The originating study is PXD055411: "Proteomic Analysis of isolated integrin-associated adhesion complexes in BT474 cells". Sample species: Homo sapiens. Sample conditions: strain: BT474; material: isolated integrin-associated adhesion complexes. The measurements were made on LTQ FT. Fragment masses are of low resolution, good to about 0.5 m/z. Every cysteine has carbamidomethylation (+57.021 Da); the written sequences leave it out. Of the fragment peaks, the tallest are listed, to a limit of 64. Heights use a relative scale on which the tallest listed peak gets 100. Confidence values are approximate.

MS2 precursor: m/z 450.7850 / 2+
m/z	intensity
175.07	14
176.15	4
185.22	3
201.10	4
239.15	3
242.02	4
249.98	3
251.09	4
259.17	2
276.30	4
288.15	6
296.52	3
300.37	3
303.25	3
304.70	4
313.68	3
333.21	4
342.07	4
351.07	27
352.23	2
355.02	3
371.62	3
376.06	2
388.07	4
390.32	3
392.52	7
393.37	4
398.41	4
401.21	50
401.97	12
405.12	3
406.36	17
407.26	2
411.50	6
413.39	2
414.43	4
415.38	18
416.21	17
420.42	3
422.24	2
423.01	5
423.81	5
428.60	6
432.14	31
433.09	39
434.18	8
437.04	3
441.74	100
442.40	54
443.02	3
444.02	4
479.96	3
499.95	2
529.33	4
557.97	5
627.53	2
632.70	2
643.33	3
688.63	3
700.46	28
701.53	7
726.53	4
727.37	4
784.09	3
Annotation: precursor-H2O++ = 441.74; y3 = 401.21; y1 = 175.07; y2 = 288.15; b6 = 726.53; y4 = 529.33; y5 = 643.33
Candidate sequences:
* EKNKILR | 0.60
* other | 0.40